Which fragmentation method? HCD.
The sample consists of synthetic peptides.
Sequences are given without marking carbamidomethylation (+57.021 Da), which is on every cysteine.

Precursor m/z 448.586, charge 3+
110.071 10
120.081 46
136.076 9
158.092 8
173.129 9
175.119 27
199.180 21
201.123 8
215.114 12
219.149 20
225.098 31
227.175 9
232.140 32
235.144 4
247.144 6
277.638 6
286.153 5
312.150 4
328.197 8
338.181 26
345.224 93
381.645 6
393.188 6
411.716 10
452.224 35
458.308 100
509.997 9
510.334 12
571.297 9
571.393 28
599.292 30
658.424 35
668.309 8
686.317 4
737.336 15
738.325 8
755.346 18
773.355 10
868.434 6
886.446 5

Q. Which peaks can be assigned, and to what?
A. 175.119: y1 +R, 232.140: y2 +G, 345.224: y3 +I, 458.308: y4 +L, 571.393: y5 +L, 658.424: y6 +S, 225.098: b2 +SH, 338.181: b3 +L, 452.224: b4 +N, 599.292: b5 +F, 773.355: b7 +SS, 886.446: b8 +L, 158.092: y1-17, 215.114: y2-17, 328.197: y3-17, 668.309: b6-18, 755.346: b7-18, 868.434: b8-18, 571.297: a5, 173.129: int(SL-28), 199.180: int(LL-28), 201.123: int(SL), 227.175: int(LL), 110.071: imm H, 120.081: imm F

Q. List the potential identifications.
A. SHLNFSSLLIGR [high]